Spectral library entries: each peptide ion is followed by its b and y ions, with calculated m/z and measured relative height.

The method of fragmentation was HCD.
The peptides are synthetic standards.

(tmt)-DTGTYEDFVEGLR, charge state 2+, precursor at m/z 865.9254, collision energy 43
175.119	100	y1+
288.203	8	y2+
345.197	40	b1+
345.224	41	y3+
446.245	17	b2+
474.267	7	y4+
503.266	18	b3+
573.336	6	y5+
604.314	35	b4+
720.404	43	y6+
767.377	16	b5+
835.431	7	y7+
896.420	6	b6+
1011.447	37	b7+
1158.515	4	b8+

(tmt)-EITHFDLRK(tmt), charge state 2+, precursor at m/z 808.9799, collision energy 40
359.213	71	b1+
376.276	44	y1+
454.282	2	y5++
472.297	32	b2+
486.753	7	b6++
522.811	3	y6++
532.377	5	y2+
573.345	32	b3+
621.346	3	b8++
629.877	6	y8++
645.461	100	y3+
710.403	19	b4+
760.488	5	y4+
857.472	11	b5+
907.556	6	y5+
972.499	45	b6+
1044.615	11	y6+
1085.583	5	b7+
1145.663	13	y7+
1241.684	6	b8+
1258.747	14	y8+

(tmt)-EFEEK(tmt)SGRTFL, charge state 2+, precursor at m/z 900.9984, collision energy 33
359.213	95	b1+
506.281	27	b2+
519.319	41	y7++
561.316	8	b5++
583.840	32	y8++
593.341	21	y5+
635.324	58	b3+
680.373	21	y6+
711.393	100	b8++
721.896	80	y10++
761.917	26	b9++
764.366	39	b4+
835.451	77	b10++
1037.630	35	y7+
1121.624	12	b5+
1166.673	23	y8+
1208.656	8	b6+
1295.716	19	y9+
1442.784	30	y10+

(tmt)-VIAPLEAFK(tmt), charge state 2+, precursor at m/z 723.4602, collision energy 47
329.239	100	b1+
376.276	26	y1+
442.323	50	b2+
513.360	27	b3+
523.344	16	y2+
594.381	14	y3+
610.413	1	b4+
836.508	2	y5+
852.539	3	b6+
933.561	9	y6+
1004.598	3	y7+

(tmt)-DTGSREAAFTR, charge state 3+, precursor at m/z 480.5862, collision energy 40
175.119	100	y1+
276.167	18	y2+
345.197	65	b1+
373.703	16	b5++
423.235	26	y3+
425.730	2	y7++
438.225	12	b6++
446.245	17	b2+
469.246	3	y8++
473.743	22	b7++
494.272	40	y4+
497.757	5	y9++
503.266	38	b3+
509.262	43	b8++
548.281	73	y10++
565.309	52	y5+
582.796	15	b9++
590.298	24	b4+
633.320	12	b10++
694.352	39	y6+
1017.516	4	b8+

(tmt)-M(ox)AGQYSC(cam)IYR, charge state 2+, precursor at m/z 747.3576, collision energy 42
175.119	100	y1+
338.182	21	y2+
377.206	13	b1+
448.243	3	b2+
451.266	12	y3+
505.264	8	b3+
611.297	14	y4+
633.323	16	b4+
698.329	12	y5+
796.386	2	b5+
861.392	9	y6+
883.418	3	b6+
989.451	3	y7+
1043.449	3	b7+
1046.472	17	y8+
1117.510	32	y9+

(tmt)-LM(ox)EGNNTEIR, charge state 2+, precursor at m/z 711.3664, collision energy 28
175.119	22	y1+
288.203	100	y2+
343.254	17	b1+
490.290	3	b2+
619.332	8	b3+
632.336	2	y5+
803.401	11	y7+
904.440	4	b6+
932.443	5	y8+
1005.487	2	b7+
1079.479	6	y9+
1134.530	29	b8+
1247.614	7	b9+

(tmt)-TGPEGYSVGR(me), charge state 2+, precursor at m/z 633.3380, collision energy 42
189.135	100	y1+
246.156	17	y2+
331.218	66	b1+
345.224	15	y3+
388.239	46	b2+
432.257	15	y4+
439.722	3	y8++
485.292	4	b3+
595.320	9	y5+
614.335	47	b4+
652.341	66	y6+
671.356	77	b5+
781.384	11	y7+
834.419	39	b6+
878.437	28	y8+
921.452	48	b7+
935.458	59	y9+
1020.520	8	b8+
1077.541	10	b9+

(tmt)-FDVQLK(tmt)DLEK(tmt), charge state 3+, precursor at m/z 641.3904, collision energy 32
376.276	35	y1+
377.239	16	b1+
492.266	77	b2+
505.318	15	y2+
545.847	16	y5++
591.334	13	b3+
595.371	24	b6++
602.389	18	y6++
618.402	73	y3+
652.884	100	b7++
666.419	14	y7++
709.426	13	b8++
715.953	69	y8++
719.393	18	b4+
733.429	26	y4+
773.466	23	y9++
773.948	42	b9++
832.477	9	b5+
1090.687	3	y5+